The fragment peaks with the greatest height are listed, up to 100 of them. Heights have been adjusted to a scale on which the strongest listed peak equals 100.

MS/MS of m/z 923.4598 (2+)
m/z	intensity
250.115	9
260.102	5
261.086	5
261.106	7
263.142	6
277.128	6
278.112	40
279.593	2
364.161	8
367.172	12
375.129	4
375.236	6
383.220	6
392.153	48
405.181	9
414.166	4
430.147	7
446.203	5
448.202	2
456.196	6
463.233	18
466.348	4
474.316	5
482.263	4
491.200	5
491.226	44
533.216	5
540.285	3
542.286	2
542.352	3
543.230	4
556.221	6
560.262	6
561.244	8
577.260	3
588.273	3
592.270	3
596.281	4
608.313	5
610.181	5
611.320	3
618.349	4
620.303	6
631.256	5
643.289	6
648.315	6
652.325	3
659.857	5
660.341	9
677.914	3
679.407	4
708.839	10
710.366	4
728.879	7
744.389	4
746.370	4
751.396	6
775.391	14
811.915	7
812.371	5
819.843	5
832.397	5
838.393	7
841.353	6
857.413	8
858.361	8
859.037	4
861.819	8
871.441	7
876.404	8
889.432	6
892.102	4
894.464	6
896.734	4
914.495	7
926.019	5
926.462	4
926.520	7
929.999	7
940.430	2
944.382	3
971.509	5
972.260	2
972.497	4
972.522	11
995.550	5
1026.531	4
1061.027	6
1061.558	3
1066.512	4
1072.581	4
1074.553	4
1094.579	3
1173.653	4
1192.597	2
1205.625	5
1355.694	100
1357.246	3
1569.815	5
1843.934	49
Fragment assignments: 250.115 = a2, 260.102 = b2-18, 261.086 = b2-17, 278.112 = b2, 364.161 = a3, 375.129 = b3-17, 392.153 = b3, 491.226 = b4, 588.273 = b5, 775.391 = y7, 971.509 = y9, 1355.694 = y12
Candidate sequences:
  NYNVPWTPVTAQNVDK	90%
Modified residues: none
Calculated monoisotopic mass: 1844.9057 Da
Precursor error: -0.4 ppm
Matched intensity: 36%
Cleavages seen: 6 of 15
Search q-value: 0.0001
Source protein: Sugar-binding transcriptional regulator, LacI family (BruAb1_1618, Q57BP6)
Neutral mass: 1844.905 Da

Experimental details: Organism: Brucella abortus. Experimental condition: material: cell lysate; extract: Strep-tag affinity pull-down of MpcA (MagStrep XT beads). Proteins were subjected to digestion with trypsin. Instrument: timsTOF Pro.